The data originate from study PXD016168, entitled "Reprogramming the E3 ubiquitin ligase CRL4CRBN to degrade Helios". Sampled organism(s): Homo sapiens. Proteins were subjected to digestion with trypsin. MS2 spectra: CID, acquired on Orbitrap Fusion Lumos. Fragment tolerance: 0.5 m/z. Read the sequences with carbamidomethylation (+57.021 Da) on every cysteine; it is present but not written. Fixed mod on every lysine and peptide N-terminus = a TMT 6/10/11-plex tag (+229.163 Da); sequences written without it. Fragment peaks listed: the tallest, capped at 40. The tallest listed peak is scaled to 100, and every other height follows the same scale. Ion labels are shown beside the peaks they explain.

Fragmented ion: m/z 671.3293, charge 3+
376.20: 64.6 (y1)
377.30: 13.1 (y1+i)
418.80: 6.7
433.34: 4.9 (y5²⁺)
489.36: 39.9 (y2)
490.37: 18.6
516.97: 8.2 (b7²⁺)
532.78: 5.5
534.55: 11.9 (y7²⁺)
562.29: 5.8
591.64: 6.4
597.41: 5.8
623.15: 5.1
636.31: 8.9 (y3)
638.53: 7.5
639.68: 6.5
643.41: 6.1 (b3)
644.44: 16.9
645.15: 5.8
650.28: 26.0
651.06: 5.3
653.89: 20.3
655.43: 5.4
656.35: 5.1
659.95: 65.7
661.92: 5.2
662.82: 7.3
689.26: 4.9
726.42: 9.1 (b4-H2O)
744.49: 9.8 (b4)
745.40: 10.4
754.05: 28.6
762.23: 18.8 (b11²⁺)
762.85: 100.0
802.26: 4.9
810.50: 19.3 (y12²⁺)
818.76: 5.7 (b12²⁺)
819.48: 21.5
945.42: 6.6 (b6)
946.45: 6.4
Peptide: YSYTSNSDDNM[Oxidation]LK 99%
PTMs: oxidation on M11; Formula: C80[13C]8H136N18[15N]2O31S; Theoretical neutral mass: 2010.9610 Da; Intensity explained: 36%; Protein's organism: Homo sapiens; Observed mass: 2010.966 Da; Residues whose order the peaks leave open: S2-Y3, S5-N6, D9-N10